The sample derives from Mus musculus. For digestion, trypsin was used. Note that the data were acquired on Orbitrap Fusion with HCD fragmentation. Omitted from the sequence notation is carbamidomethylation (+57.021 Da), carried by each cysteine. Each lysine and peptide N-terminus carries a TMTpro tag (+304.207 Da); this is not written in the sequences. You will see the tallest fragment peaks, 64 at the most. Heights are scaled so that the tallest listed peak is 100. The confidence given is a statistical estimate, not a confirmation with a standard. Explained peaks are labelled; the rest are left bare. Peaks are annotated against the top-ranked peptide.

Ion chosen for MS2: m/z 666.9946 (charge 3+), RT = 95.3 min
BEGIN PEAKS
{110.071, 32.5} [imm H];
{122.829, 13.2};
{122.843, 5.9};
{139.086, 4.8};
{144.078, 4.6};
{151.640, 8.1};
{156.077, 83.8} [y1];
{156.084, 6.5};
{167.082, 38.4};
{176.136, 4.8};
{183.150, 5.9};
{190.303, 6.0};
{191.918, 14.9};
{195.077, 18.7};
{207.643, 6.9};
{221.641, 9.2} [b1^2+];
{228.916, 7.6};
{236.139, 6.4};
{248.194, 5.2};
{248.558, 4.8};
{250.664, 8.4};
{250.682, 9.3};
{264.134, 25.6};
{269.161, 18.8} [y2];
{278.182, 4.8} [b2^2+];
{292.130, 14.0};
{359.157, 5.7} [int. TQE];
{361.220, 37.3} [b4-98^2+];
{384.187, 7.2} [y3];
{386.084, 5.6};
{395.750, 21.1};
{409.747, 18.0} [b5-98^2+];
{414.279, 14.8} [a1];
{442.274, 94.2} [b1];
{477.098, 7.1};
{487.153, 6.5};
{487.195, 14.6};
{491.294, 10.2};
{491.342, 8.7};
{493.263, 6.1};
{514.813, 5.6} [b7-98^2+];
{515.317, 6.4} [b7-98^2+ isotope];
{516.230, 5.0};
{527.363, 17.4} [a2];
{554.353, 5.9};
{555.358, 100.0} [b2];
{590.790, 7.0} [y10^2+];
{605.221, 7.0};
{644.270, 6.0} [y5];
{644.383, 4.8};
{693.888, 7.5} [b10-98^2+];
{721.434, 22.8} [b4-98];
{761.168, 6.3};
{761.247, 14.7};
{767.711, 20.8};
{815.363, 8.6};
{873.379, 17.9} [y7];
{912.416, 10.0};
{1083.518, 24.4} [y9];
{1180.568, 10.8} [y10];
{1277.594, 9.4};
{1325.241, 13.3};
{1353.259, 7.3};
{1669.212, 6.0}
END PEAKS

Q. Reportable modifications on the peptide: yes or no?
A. Modified: yes (phosphorylation on S4).

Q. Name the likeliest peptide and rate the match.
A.
1. HLPS(ph)PPLTQEMDLH 0.99

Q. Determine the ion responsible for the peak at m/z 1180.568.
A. That peak, m/z 1180.568, is y10: the last 10 residues (PPLTQEMDLH), charge 1+.